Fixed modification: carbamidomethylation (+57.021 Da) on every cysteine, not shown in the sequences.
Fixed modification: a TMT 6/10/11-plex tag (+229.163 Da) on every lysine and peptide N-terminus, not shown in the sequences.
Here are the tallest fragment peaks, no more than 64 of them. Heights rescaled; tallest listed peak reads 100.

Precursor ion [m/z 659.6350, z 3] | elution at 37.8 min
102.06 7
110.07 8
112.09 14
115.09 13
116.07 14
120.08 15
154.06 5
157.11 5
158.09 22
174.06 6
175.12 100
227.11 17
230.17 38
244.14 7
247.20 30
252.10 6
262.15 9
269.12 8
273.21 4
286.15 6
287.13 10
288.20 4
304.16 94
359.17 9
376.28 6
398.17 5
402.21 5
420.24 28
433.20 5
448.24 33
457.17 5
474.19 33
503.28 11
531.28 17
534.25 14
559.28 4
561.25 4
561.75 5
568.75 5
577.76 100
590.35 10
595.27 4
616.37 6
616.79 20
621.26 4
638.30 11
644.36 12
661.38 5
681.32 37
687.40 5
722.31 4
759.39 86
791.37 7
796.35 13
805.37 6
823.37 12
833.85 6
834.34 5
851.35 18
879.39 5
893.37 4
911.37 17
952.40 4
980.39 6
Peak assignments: y9^2 at 577.76; y1 at 175.12; y2 at 304.16; b4-64 at 759.39; whole tag at 230.17; y5 at 681.32; internal-DSRD at 474.19; b1 at 448.24; a1 at 420.24; y1-17 at 158.09; b2-64 at 531.28; y7 at 911.37; F immonium at 120.08; y4 at 534.25; R-17 immonium at 112.09; y6 at 796.35; b3-64 at 644.36; parent-64^3 at 638.30; y2-17 at 287.13; internal-DSR at 359.17; E immonium at 102.06; internal-SR at 244.14; b4-18 at 805.37; y2-18 at 286.15; y1-18 at 157.11; y9-18^2 at 568.75; y3 at 433.20; b2 at 595.27; y7-18 at 893.37
Peptide candidates:
- W(diox)M(ox)IDSRDDFTEER - 90%
Mods: dioxidation on W1 and oxidation on M2; Molecular formula: C80[13C]4H126N21[15N]O31S; Bonds covered: 10 of 12; Source protein: Succinate dehydrogenase [ubiquinone] iron-sulfur subunit, mitochondrial (Sdhb, Q9CQA3); Residues: 220-232; Taxon: Mus musculus; Measured neutral mass: 1975.883 Da; Stretches of unproven order: I3-D4, S5-R6

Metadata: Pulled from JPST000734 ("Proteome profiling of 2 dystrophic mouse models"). Organism of origin: Mus musculus. The sample: strain: C57BL/6 background; material: tibialis anterior muscle; health: mixed: healthy and Duchenne muscular dystrophy models; multiplexed genotypes: wild type, mdx, mdx52 (3 mice each); fraction: IEF fraction 21. The proteins were cleaved with trypsin. Mass spectrometer Q Exactive, fragmentation HCD.